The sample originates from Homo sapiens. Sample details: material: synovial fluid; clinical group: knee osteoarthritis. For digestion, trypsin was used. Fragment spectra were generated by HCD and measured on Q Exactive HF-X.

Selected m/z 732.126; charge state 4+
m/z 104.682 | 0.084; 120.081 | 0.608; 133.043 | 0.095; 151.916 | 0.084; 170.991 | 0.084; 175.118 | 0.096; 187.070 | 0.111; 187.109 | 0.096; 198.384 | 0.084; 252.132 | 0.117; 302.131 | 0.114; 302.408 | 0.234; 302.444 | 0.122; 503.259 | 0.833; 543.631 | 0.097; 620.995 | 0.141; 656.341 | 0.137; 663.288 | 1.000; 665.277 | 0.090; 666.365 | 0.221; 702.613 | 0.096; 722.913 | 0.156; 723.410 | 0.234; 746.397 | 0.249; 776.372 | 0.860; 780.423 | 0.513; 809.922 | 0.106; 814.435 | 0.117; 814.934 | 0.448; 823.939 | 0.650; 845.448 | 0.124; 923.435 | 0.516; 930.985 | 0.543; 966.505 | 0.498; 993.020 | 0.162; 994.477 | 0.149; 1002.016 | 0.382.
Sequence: LEK[Carbamidomethyl]EVGTPHGIILDSVDAAFIC[Carbamidomethyl]PGSSR
Assignment confidence: 25%
Not ruled out: LEKEVGTPH[Carbamidomethyl]GIILDSVDAAFIC[Carbamidomethyl]PGSSR (10%); something else (65%)
The doubt is over which residue is modified.
Neutral mass: 2924.475 Da
Explained peaks for the leading candidate: y(1) +R at 175.118 | y(5) at 503.259 | y(5)^2+ at 252.132 | y(6) +C[Carbamidomethyl] at 663.288 | y(7) +I at 776.372 | y(8) +F at 923.435 | y(9) +A at 994.477 | b(7) at 814.435 | b(12)^2+ at 666.365 | b(13)^2+ +L at 722.913 | b(14)^2+ +D at 780.423 | b(15)^2+ +S at 823.939 | b(17)^2+ +VD at 930.985 | b(17)^3+ at 620.995 | b(18)^2+ +A at 966.505 | b(19)^2+ +A at 1002.016 | b(15)-H2O^2+ at 814.934 | b(19)-H2O^2+ at 993.020 | int(DA) at 187.070 | int(SV) at 187.109 | immonium F at 120.081 | immonium C(cam) at 133.043 | b(13)^2+ M+1 at 723.410